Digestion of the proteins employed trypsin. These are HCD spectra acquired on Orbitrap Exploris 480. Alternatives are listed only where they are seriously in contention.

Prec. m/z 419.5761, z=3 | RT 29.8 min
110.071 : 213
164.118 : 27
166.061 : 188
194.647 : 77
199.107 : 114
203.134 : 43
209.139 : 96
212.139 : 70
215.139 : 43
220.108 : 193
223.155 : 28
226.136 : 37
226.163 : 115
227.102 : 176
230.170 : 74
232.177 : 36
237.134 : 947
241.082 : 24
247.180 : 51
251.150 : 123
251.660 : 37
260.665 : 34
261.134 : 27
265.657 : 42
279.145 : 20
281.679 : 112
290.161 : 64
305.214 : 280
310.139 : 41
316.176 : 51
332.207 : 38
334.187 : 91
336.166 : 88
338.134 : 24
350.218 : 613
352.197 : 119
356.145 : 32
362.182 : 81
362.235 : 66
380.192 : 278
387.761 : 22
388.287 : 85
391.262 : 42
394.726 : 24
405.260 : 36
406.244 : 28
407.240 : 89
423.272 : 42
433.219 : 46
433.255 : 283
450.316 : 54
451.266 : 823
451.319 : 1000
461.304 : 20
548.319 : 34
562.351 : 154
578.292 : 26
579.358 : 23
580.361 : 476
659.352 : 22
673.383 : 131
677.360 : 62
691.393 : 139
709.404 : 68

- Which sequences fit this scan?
  VHLTPEEK[TMTpro]
Estimated confidence: 99%

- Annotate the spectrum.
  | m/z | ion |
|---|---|
| 451.319 | y1 |
| 237.134 | b2 |
| 451.266 | b4 |
| 350.218 | b3 |
| 580.361 | y2 |
| 433.255 | b4-H2O |
| 305.214 | tag ion |
| 110.071 | immonium H |
| 227.102 | internal-PE |
| 562.351 | y2-H2O |
| 691.393 | y3-H2O |
| 251.150 | internal-HL |
| 352.197 | internal-HLT |
| 226.163 | y1++ |
| 199.107 | internal-TP |
| 281.679 | y2-H2O++ |
| 209.139 | a2 |
| 334.187 | internal-HLT-H2O |
| 709.404 | y3 |
| 677.360 | b6 |
| 215.139 | internal-LT |
| 423.272 | a4 |
| 265.657 | b5-H2O++ |
| 332.207 | b3-H2O |
| 226.136 | b4++ |
| 548.319 | b5 |
| 356.145 | internal-PEE |
| 223.155 | internal-HL-CO |
| 394.726 | y4-H2O++ |
| 338.134 | internal-PEE-H2O |
| 659.352 | b6-H2O |

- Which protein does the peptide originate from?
  Hemoglobin subunit delta (HBD, P02042), residues 2 to 9 (shared; other genes: 1).

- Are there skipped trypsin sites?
  None were missed.

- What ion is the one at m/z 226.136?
  For m/z 226.136, the assignment is b4++: the first 4 residues (VHLT), charge 2+.

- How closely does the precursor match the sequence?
  The theoretical m/z is 419.5772, which gives an error of -2.6 ppm.